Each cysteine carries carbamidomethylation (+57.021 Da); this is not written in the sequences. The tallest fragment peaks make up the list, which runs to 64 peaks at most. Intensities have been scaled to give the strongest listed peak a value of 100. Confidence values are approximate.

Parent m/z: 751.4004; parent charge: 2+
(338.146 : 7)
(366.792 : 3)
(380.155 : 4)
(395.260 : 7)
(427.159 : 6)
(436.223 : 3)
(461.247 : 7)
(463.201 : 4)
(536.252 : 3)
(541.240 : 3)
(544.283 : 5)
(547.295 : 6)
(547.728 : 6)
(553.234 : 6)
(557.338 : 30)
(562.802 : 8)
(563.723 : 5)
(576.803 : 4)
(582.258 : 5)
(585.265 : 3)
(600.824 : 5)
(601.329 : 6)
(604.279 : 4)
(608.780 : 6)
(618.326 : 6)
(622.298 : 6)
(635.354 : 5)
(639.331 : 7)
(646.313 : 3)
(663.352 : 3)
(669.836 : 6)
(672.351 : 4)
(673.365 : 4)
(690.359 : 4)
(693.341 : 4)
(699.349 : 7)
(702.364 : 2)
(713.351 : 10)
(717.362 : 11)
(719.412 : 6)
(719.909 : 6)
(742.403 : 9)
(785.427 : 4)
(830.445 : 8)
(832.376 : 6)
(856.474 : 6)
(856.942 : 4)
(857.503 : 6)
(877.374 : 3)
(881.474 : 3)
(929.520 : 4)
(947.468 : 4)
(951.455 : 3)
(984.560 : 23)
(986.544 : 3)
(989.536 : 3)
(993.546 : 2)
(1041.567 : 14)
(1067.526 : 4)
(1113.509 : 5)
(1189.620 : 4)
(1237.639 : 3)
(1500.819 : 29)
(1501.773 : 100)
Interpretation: LLSM[Oxidation]GGAAIDPATIR
Posterior probability: 90%
Close rivals: none found
Calculated monoisotopic mass: 1500.7970 Da | Explained intensity: 28% | Taxon: Caulobacter vibrioides | Observed mass: 1500.786 Da | Stretches of unproven order: L1-M4, G6-A7, P11-R15
Peak identities: 557.338 y5 | 856.474 y8 | 984.560 y10 | 1041.567 y11 | 461.247 b4 | 646.313 b7 | 717.362 b8 | 830.445 b9 | 699.349 b8-H2O | 881.474 b10-CH4SO | 618.326 a7 | 719.412 precursor-CH4SO++ | 742.403 precursor-H2O++ | 719.909 precursor-CH4SO++ isotope

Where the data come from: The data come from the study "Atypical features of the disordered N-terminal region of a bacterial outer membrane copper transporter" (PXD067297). Source species: Caulobacter vibrioides NA1000. Recorded for this sample: strain: NA1000; medium: PYE. Protease: trypsin. Recorded on timsTOF Pro.